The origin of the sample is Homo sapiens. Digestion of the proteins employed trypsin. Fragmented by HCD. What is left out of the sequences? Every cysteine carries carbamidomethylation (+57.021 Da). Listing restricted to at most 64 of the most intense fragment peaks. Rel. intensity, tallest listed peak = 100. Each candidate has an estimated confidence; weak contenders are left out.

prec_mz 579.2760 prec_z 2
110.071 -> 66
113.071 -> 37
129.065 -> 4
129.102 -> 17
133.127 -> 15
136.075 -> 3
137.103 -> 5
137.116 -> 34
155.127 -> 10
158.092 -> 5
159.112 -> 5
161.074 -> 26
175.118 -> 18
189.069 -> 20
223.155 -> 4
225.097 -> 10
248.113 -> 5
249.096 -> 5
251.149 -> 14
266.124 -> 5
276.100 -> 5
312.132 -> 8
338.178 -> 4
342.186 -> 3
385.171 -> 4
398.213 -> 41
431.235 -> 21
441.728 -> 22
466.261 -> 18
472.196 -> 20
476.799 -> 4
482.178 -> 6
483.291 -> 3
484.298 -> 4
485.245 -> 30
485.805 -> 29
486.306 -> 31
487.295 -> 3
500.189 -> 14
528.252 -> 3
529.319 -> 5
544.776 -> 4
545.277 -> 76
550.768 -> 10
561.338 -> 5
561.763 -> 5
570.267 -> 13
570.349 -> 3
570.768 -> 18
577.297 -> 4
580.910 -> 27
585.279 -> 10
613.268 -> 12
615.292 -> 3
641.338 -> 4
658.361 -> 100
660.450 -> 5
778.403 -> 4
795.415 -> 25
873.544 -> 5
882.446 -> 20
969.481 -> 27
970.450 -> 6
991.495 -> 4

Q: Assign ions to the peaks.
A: 175.118 y1, 431.235 y4, 545.277 y5, 658.361 y6, 795.415 y7, 398.213 y7²⁺, 882.446 y8, 441.728 y8²⁺, 969.481 y9, 485.245 y9²⁺, 550.768 y10²⁺, 189.069 b2, 276.100 b3, 500.189 b5, 613.268 b6, 158.092 y1-NH3, 528.252 y5-NH3, 641.338 y6-NH3, 482.178 b5-H2O, 161.074 a2, 472.196 a5, 585.279 a6, 570.267 precursor-H2O²⁺, 570.768 precursor-NH3²⁺, 223.155 internal HL-CO, 225.097 internal SH, 251.149 internal HL, 338.178 internal SHL, 110.071 immonium H

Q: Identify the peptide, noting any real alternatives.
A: GMSSHLNGQAR (prob. 99%)

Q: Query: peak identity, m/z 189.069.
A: The peak at m/z 189.069 comes from b2, that is, the first 2 residues (GM), charge 1+.

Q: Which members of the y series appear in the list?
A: y1, y4, y5, y6, y7, y8, y9 and y10.